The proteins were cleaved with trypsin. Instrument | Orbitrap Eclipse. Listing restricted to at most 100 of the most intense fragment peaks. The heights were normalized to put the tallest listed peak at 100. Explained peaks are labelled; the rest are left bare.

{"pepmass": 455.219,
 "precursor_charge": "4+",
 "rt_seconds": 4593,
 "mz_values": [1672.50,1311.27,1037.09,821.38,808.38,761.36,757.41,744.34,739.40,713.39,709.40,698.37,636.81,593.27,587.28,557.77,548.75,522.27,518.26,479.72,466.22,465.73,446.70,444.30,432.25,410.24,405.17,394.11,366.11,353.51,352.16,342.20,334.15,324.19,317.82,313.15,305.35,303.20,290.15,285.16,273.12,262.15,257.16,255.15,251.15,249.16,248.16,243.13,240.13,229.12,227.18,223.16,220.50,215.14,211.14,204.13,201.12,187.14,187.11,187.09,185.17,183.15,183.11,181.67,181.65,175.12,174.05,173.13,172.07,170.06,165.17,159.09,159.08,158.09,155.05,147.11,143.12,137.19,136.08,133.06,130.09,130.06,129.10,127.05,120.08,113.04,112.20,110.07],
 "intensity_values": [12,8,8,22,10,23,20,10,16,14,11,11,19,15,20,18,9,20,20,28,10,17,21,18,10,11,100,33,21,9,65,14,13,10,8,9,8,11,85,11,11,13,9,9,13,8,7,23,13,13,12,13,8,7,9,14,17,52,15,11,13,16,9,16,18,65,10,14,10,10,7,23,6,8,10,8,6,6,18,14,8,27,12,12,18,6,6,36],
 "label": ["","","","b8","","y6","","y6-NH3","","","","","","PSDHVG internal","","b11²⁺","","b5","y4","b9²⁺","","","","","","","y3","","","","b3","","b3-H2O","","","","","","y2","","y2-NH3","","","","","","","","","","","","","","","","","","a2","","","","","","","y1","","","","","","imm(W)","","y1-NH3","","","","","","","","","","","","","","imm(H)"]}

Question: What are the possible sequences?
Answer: {"DVHIGPSDHVGWLDDR": "99%"}